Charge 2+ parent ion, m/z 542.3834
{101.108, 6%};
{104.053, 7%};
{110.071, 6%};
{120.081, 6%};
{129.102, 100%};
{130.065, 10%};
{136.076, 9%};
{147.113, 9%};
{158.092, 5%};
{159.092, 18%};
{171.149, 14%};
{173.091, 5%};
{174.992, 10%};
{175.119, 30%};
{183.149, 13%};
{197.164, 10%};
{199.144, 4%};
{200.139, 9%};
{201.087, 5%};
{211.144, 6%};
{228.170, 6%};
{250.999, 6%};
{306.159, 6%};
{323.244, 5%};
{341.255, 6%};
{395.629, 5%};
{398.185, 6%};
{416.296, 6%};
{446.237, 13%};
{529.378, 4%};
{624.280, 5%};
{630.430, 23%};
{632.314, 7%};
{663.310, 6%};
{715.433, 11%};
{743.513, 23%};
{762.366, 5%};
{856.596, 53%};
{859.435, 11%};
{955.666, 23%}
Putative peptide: KVILTILKR
Estimated confidence: high
Chemical formula: C51H98N14O11 | Intensity explained: 38% | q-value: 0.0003 | Organism: Salmo salar | Residues whose order the peaks leave open: L7-K8
Identified fragments: y(7) at 856.60, y(1) at 175.12, y(5) at 630.43, y(8) at 955.67, y(6) at 743.51, y(3) at 416.30, b(2)-NH3 at 211.14, b(2) at 228.17, a(1) at 101.11, b(3) at 341.26, b(3)-H2O at 323.24, y(1)-NH3 at 158.09, y(4) at 529.38

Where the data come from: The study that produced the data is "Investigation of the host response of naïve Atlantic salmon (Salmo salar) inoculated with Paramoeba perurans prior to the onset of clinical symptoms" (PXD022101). The sample is from Salmo salar. Sample details: material: blood serum. Digest: trypsin. Mass spectrometer Q Exactive, fragmentation HCD.